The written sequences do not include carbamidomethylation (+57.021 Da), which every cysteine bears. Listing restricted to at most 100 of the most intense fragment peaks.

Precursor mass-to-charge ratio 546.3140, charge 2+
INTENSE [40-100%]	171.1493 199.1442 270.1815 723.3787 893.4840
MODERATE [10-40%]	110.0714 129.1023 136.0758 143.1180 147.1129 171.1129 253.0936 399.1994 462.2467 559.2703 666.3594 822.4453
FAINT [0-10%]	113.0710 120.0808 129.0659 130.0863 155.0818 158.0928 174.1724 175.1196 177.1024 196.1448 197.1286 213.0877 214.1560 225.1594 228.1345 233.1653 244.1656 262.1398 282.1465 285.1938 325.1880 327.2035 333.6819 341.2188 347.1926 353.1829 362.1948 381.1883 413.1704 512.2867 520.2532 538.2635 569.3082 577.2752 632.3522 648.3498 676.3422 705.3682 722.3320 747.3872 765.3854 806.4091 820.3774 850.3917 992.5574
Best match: VVAVGPGLHDK
Confidence in the match: near certain, 99%
Other possibilities: none found
Theoretical neutral mass: 1090.6135 Da
Intensity explained: 78%
Residues whose order the peaks leave open: none
Identified fragments: imm H 110.07; y1-H2O 129.10; y1-NH3 130.09; int(VA-CO) 143.12; y1 147.11; int(GP) 155.08; int(VA) 171.11; a2 171.15; b2 199.14; int(AVG) 228.13; int(HD) 253.09; y2 262.14; b3 270.18; int(AVGP) 325.19; int(VAVG) 327.20; y6 2+ 333.68; y7 2+ 362.19; y3-H2O 381.19; y3 399.20; y4 512.29; int(PGLHD) 520.25; y5 569.31; y6-H2O 648.35; y6 666.36; y7-H2O 705.37; y7 723.38; y8 822.45; y9 893.48; y10 992.56
Another precursor seems to contribute: QIGAYPDAEK (2+), giving y3 347.19; y5 559.27; y6 722.33; y8 850.39

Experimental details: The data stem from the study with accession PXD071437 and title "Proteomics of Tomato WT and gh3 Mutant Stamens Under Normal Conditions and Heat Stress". The sample was taken from Solanum lycopersicum. Recorded for this sample: strain: Micro-Tom; material: stamens from 10 mm floral buds. The sample was digested using trypsin. Spectrometer: Q Exactive.